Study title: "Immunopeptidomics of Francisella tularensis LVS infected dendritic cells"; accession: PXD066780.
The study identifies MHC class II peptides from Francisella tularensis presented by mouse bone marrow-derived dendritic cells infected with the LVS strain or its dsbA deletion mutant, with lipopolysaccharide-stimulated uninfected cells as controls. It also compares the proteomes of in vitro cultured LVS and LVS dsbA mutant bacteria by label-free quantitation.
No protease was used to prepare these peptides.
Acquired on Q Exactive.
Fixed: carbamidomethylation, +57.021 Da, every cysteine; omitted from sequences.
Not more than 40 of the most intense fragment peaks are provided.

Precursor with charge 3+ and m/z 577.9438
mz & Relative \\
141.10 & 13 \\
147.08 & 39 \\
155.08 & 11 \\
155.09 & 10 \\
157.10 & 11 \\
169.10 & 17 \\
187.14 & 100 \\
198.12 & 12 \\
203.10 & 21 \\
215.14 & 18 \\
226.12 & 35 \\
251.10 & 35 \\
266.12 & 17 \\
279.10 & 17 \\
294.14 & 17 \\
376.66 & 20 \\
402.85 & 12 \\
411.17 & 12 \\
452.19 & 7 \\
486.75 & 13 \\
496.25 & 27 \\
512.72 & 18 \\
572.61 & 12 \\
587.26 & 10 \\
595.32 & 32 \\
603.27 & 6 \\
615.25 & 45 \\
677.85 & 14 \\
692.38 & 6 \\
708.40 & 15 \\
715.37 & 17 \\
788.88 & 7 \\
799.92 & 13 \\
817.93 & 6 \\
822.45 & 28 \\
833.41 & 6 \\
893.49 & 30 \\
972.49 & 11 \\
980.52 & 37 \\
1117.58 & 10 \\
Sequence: HQDAYHSANLVFSRS, 99%
Calculated mass: 1730.8125 Da
Precursor mass error: -1.7 ppm
Share of listed intensity explained: 40%
Bond coverage: 9 of 14
Species: Bos taurus
Neutral mass: 1730.810 Da
Stretches of unproven order: H1-Q2, D3-A4, F12-S15
Marked peaks: {"615.25": "b5", "980.52": "y9", "595.32": "y5", "893.49": "y8", "822.45": "y7", "496.25": "y4", "376.66": "b6(2+)", "512.72": "b9(2+)", "266.12": "b2", "708.40": "y6", "411.17": "b7-H2O(2+)", "1117.58": "y10", "587.26": "a5", "452.19": "b4", "788.88": "y14-H2O(2+)"}